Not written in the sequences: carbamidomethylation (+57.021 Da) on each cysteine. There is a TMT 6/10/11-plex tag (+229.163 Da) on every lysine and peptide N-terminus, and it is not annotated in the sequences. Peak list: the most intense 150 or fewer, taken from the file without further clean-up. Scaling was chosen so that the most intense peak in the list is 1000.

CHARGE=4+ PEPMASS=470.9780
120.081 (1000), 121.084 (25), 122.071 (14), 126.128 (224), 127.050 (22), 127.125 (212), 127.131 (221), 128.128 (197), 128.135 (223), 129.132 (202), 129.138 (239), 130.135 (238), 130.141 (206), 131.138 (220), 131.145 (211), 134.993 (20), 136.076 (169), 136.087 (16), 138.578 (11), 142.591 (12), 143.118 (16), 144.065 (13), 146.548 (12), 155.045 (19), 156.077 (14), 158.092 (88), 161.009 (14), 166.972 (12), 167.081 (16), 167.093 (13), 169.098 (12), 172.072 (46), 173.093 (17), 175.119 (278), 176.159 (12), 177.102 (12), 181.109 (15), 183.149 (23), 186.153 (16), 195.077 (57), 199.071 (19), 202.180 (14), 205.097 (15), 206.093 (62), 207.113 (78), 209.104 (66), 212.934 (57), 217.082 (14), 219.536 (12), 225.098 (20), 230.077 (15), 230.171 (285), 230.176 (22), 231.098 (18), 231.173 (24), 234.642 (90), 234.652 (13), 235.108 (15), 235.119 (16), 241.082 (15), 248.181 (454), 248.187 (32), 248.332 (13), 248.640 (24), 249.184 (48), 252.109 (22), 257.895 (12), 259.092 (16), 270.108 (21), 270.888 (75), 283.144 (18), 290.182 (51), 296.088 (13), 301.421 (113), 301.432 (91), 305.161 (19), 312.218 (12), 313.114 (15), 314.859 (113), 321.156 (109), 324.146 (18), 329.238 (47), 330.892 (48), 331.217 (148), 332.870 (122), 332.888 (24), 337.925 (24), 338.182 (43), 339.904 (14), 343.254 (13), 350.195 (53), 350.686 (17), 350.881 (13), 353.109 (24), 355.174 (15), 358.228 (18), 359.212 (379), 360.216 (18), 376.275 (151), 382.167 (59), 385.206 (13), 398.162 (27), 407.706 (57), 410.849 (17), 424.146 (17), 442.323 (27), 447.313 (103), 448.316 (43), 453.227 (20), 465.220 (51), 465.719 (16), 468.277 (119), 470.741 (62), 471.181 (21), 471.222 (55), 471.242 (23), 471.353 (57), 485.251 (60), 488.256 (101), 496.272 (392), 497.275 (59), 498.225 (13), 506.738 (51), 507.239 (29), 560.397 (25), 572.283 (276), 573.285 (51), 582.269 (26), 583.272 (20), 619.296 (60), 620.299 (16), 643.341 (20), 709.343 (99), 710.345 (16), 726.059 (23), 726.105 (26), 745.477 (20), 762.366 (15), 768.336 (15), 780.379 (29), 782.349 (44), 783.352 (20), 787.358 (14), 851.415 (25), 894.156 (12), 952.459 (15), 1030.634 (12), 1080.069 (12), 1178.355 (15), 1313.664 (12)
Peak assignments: [(175.119, "y1 +R"), (338.182, "y2 +Y"), (485.251, "y3 +F"), (572.283, "y4 +S"), (709.343, "y5 +H"), (355.174, "y5++"), (780.379, "y6 +A"), (851.415, "y7 +A"), (952.459, "y8 +T"), (359.212, "b1 +E"), (496.272, "b2 +H"), (248.640, "b2++"), (643.341, "b3 +F"), (350.686, "b4++ +G"), (407.706, "b5++ +N"), (465.220, "b6++ +D"), (158.092, "y1-NH3"), (321.156, "y2-NH3"), (762.366, "y6-H2O"), (582.269, "y10-H2O++"), (506.738, "b7-H2O++"), (331.217, "a1"), (468.277, "a2"), (172.072, "GN internal"), (173.093, "TA internal"), (177.102, "FG-CO internal"), (181.109, "AH-CO internal"), (199.071, "DT-H2O internal"), (205.097, "FG internal"), (207.113, "SF-CO internal"), (209.104, "AH internal"), (217.082, "DT internal"), (225.098, "HS internal"), (230.077, "ND internal"), (235.108, "SF internal"), (120.081, "immonium F"), (136.076, "immonium Y"), (230.171, "tag ion"), (126.128, "reporter ion"), (127.125, "reporter ion"), (127.131, "reporter ion"), (128.128, "reporter ion"), (128.135, "reporter ion"), (129.132, "reporter ion"), (129.138, "reporter ion"), (130.135, "reporter ion"), (130.141, "reporter ion"), (131.138, "reporter ion"), (131.145, "reporter ion"), (121.084, "immonium F 13C"), (231.173, "tag ion 13C"), (360.216, "b1 13C"), (465.719, "b6++ 13C"), (497.275, "b2 13C"), (507.239, "b7-H2O++ 13C"), (573.285, "y4 13C"), (710.345, "y5 13C")]
Likeliest peptide: EHFGNDTAAHSFYR [99%]
Monoisotopic mass: 1879.8804 Da | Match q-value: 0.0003 | Source protein: F-box only protein 25 (Fbxo25, Q9D2Y6) | Position in protein: 69-82

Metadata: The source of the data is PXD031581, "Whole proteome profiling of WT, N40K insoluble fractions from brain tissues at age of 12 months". The biological material was derived from Mus musculus. Experimental condition: run type: fraction series; material: hippocampus; time: 12 months of age; extract: RIPA-insoluble fraction (8 M urea, 2% SDS); tmt mix: wild type and N40K transgenic; fraction: 34. Peptides were generated by digestion with trypsin. Precursors were fragmented using HCD; instrument: Q Exactive HF.